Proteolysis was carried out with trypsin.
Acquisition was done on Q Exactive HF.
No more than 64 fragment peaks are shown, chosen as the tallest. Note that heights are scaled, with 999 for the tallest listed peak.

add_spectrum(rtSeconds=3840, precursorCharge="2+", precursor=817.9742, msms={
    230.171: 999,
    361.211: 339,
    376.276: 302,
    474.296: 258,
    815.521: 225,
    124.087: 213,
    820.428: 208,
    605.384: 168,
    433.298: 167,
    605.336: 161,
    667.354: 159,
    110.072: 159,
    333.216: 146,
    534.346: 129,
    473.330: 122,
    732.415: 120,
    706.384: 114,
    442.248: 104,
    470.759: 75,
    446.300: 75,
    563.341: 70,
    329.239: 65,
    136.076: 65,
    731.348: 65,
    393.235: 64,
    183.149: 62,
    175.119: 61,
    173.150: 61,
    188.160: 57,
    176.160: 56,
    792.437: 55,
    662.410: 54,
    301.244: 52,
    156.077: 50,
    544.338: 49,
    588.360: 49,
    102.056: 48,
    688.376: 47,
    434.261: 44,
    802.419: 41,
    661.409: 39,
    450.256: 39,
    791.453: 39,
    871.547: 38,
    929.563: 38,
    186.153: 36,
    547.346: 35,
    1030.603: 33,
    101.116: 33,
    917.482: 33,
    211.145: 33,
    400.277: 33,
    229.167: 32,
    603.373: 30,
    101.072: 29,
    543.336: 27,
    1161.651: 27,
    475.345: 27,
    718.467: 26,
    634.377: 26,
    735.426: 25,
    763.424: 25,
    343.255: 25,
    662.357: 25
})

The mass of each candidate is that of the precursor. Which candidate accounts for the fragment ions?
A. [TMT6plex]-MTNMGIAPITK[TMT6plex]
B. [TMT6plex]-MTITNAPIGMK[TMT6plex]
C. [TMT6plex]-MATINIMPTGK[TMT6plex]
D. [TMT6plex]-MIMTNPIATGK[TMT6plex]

[TMT6plex]-MIMTNPIATGK[TMT6plex], labeled D. Count the b and y ions that match: 2 for A, 2 for B, 4 for C and 15 for D.

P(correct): 0.99
Peaks accounted for:
mz,ion
183.149,int. PI-CO
211.145,int. PI
230.171,whole tag
333.216,a1
361.211,b1
376.276,y1
433.298,y2
446.300,a2
474.296,b2
534.346,y3
588.360,y4-NH3
605.336,b3
605.384,y4
688.376,b4-H2O
706.384,b4
718.467,y5
792.437,a5
802.419,b5-H2O
815.521,y6
820.428,b5
917.482,b6
929.563,y7
1030.603,y8
1161.651,y9